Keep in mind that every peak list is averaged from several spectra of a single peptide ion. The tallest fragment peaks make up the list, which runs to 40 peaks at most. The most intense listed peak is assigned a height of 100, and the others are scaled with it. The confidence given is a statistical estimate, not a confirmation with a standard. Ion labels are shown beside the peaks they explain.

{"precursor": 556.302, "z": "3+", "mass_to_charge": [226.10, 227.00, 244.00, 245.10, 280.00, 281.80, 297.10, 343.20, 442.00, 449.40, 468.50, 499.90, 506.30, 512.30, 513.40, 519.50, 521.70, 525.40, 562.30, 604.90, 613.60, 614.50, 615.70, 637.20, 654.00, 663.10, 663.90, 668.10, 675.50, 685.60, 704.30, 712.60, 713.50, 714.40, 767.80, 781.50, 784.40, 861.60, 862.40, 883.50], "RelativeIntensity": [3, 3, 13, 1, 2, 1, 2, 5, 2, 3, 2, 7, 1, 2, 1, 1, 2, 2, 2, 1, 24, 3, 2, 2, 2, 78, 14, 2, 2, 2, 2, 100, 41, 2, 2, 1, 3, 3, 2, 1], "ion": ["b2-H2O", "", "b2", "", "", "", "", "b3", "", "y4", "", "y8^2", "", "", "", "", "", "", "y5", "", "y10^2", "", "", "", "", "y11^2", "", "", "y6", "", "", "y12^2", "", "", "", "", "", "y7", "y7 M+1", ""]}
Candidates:
1. DQVVNLHWLLSQSK | confident, 99%
Modifications: none
Elemental formula: C75H119N21O22
Calculated monoisotopic mass: 1665.8839 Da
Share of listed intensity explained: 70%
Order not shown by the fragments: D1-Q2, N5-L6, S11-K14

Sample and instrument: The sample was taken from Schizosaccharomyces pombe. Peptides were fragmented with CID. Fragments were measured at unit resolution, so match them within 0.5 m/z.